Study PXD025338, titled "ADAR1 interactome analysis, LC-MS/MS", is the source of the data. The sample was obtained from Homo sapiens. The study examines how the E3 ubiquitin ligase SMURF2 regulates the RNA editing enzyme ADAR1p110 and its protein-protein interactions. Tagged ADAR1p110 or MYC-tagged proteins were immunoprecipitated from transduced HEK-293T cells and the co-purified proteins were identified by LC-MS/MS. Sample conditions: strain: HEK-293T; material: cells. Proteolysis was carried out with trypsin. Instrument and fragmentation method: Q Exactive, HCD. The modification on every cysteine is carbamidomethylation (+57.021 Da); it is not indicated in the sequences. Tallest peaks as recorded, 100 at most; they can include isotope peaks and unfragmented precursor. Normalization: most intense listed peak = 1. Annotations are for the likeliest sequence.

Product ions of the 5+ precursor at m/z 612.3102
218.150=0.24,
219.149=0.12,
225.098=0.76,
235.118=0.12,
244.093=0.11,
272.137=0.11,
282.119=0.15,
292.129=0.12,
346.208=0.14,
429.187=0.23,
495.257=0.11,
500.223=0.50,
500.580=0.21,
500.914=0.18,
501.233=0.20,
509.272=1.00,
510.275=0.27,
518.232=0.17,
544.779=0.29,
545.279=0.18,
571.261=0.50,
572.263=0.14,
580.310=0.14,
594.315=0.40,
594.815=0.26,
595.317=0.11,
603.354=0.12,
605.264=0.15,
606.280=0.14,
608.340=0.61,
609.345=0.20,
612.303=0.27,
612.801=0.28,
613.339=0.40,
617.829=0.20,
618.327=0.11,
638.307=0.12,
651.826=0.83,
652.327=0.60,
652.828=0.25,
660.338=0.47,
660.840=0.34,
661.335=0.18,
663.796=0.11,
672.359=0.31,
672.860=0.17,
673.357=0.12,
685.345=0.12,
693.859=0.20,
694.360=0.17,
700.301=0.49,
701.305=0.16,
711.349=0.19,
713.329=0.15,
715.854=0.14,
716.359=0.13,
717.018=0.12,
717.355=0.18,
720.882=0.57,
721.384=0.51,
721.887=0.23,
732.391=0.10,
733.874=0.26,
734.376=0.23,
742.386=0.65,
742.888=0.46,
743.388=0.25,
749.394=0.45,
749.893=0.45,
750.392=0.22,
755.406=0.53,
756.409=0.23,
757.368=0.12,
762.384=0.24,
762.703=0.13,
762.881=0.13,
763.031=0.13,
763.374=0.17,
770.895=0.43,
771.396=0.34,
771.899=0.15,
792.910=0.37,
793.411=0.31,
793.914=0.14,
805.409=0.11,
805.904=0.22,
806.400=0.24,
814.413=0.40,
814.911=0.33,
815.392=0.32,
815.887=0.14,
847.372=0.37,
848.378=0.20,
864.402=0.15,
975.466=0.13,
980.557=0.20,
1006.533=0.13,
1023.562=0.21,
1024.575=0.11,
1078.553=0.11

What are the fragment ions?
218.15 [y2]; 225.10 [b2]; 235.12 [internal PH]; 244.09 [internal DQ]; 282.12 [b3]; 292.13 [internal YQ]; 346.21 [y3]; 429.19 [b4]; 495.26 [y12^3+]; 500.22 [b5]; 509.27 [y4]; 510.28 [y4 isotope]; 544.78 [b10^2+]; 545.28 [b10^2+ isotope]; 571.26 [b6]; 572.26 [b6 isotope]; 594.32 [b11^2+]; 594.82 [b11^2+ isotope]; 595.32 [b11^2+ 2nd isotope]; 608.34 [y5]; 609.35 [y5 isotope]; 651.83 [b12^2+]; 652.33 [b12^2+ isotope]; 652.83 [b12^2+ 2nd isotope]; 685.35 [y11-NH3^2+]; 693.86 [y11^2+]; 694.36 [y11^2+ isotope]; 700.30 [b7]; 701.31 [b7 isotope]; 711.35 [b20^3+]; 715.85 [b13^2+]; 716.36 [b13^2+ isotope]; 733.87 [y12-NH3^2+]; 734.38 [y12-NH3^2+ isotope]; 742.39 [y12^2+]; 742.89 [y12^2+ isotope]; 743.39 [y12^2+ 2nd isotope]; 755.41 [y6]; 756.41 [y6 isotope]; 762.38 [y13-NH3^2+]; 762.88 [y13-NH3^2+ isotope]; 770.90 [y13^2+]; 771.40 [y13^2+ isotope]; 771.90 [y13^2+ 2nd isotope]; 805.41 [y14-H2O^2+]; 805.90 [y14-NH3^2+]; 806.40 [y14-NH3^2+ isotope]; 814.41 [y14^2+]; 814.91 [y14^2+ isotope]; 847.37 [b8]; 848.38 [b8 isotope]; 975.47 [b9]; 1006.53 [y8-NH3]; 1023.56 [y8]

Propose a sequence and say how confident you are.
  SHGFAAEFKLVDQSGPPHEPK(+43.01)FVYQAK (good, 90%)